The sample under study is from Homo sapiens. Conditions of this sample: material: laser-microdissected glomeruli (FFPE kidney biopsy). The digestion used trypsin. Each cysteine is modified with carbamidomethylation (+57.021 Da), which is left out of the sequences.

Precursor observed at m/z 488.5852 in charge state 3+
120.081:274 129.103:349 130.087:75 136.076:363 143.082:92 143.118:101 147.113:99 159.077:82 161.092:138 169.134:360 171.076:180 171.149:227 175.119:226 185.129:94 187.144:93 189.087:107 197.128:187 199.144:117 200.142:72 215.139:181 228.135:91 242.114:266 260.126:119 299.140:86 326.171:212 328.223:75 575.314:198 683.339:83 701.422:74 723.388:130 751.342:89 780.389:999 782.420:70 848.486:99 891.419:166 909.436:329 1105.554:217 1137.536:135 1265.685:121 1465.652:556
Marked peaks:
- 780.389: y6
- 909.436: y7
- 242.114: b3-H2O
- 175.119: y1
- 1105.554: y9
- 326.171: internal PVE
- 171.076: b2-H2O
- 891.419: y7-H2O
- 161.092: a2
- 260.126: b3
- 189.087: b2
- 683.339: y5
Best hit: TSAVPVEPGQWHR [very high, 99%]
Modifications: none
Elemental formula: C65H98N20O19
Calculated mass: 1462.7317 Da
Error: +1.4 ppm
Bond coverage: 7 of 12
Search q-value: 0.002
Protein: Agrin (AGRN, O00468)
Protein positions: 1444-1456